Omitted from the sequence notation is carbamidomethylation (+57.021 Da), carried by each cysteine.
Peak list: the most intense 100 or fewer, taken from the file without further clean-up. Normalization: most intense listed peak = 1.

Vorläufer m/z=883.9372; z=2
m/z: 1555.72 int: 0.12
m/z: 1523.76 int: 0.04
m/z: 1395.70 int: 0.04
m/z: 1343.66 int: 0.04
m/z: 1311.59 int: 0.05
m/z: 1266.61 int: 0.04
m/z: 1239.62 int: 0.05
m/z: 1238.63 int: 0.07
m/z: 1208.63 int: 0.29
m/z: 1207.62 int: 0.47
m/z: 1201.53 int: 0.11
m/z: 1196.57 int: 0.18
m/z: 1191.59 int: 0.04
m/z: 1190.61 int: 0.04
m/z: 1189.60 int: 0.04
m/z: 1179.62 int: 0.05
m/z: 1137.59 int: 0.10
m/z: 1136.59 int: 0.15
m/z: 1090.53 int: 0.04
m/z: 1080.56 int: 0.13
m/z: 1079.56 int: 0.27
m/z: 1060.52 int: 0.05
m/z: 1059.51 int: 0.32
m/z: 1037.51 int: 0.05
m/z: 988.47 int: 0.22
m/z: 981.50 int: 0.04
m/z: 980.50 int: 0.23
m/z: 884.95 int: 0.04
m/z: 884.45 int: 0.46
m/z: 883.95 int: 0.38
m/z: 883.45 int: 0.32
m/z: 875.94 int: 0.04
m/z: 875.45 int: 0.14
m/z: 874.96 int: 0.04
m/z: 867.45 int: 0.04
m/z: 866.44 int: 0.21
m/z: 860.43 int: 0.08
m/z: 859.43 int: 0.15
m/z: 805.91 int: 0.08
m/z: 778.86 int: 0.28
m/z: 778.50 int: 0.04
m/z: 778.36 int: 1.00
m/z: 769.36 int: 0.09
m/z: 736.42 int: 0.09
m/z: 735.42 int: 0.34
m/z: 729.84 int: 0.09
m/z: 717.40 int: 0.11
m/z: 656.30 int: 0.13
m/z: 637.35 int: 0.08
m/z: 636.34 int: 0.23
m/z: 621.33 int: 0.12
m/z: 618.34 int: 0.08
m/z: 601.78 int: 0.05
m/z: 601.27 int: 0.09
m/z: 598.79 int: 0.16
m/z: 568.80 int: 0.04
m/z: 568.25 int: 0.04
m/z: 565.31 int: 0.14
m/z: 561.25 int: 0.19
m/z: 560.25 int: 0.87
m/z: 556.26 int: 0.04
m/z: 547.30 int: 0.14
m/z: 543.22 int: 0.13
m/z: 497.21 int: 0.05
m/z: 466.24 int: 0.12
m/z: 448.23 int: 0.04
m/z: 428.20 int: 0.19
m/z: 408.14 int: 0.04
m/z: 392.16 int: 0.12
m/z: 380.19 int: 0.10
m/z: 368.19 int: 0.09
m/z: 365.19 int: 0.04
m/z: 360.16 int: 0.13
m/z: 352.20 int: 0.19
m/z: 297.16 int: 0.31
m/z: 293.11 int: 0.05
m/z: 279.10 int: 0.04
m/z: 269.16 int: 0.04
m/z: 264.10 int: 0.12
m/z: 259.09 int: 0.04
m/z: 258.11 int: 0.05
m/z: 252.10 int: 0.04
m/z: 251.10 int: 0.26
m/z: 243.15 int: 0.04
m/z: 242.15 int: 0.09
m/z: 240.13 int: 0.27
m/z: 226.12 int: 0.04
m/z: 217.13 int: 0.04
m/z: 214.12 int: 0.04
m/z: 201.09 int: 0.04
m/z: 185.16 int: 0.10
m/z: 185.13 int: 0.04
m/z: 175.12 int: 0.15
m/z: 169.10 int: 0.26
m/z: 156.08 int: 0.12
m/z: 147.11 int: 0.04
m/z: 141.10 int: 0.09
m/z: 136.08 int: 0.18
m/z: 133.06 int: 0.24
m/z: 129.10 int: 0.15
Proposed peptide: GGLHTVAVMNVGAPAAGMN (near certain, 99%)
PTMs: none
Precursor mass error: -0.3 ppm
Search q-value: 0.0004
From protein: ATP-dependent 6-phosphofructokinase, muscle type (Pfkm, P47857)
Position in protein: 398-416
Organism: Mus musculus
Termini: one end was not made by the enzyme
Annotation: 133.06 y1, 264.10 y2, 392.16 y4, 560.25 y6, 365.19 b4, 466.24 b5, 565.31 b6, 636.34 b7, 735.42 b8, 980.50 b10, 1079.56 b11, 1136.59 b12, 568.80 b12^2+, 1207.62 b13, 543.22 y6-17, 448.23 b5-18, 547.30 b6-18, 618.34 b7-18, 717.40 b8-18, 1189.60 b13-18, 1179.62 a13, 226.12 GAP internal, 240.13 APA internal, 297.16 GAPA internal, 352.20 LHT internal, 428.20 PAAGM internal, 561.25 y6 iso1, 637.35 b7 iso1, 736.42 b8 iso1, 981.50 b10 iso1, 1080.56 b11 iso1, 1137.59 b12 iso1, 1190.61 b13-18 iso1, 1208.63 b13 iso1

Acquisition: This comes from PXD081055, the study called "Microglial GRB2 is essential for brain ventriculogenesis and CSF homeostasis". The material is from Mus musculus. Sample conditions: material: whole brain; genotype: microglia-specific Grb2 knockout (Cx3cr1-Cre Grb2 fl/fl); health: hydrocephalus. The proteins had been digested by trypsin. How were the spectra acquired? On Q Exactive Plus, using HCD.